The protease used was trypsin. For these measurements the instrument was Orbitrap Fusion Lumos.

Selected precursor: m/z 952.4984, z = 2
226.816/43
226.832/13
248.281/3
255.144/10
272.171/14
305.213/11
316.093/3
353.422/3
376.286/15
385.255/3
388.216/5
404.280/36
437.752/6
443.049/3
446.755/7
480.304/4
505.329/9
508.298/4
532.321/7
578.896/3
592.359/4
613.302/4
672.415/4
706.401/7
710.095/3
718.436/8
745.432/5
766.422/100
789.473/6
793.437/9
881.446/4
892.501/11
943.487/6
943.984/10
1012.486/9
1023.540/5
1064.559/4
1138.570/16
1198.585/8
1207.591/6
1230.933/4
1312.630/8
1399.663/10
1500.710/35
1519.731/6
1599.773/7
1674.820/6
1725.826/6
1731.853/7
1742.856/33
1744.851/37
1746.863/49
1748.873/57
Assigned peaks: 272.171 = y2 +PR; 385.255 = y3 +I; 532.321 = y4 +F; 766.422 = y6 +SF; 881.446 = y7 +N(deam); 1012.486 = y8 +M; 1198.585 = y10 +SV; 1312.630 = y11 +N; 1399.663 = y12 +S; 1500.710 = y13 +T; 404.280 = b1 +(tmtpro)-V; 505.329 = b2 +T; 592.359 = b3 +S; 706.401 = b4 +N; 793.437 = b5 +S; 892.501 = b6 +V; 1023.540 = b7 +M; 1138.570 = b8 +N(deam); 1519.731 = b11 +SFF; 255.144 = y2-NH3; 1207.591 = b9-H2O; 376.286 = a1; 943.487 = prec-H2O++; 943.984 = prec-NH3++; 305.213 = cleaved tag
Candidates, best first:
1. (tmtpro)-VTSNSVMN(deam)SFFIPR: 0.99
Chemical formula: C79[13C]7H135N19[15N]2O25S | Share of listed intensity explained: 52% | Backbone bonds with an ion: 11 of 13 | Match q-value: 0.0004 | Observed mass: 1902.982 Da | Order not fixed by the main ion series: S9-F10, P13-R14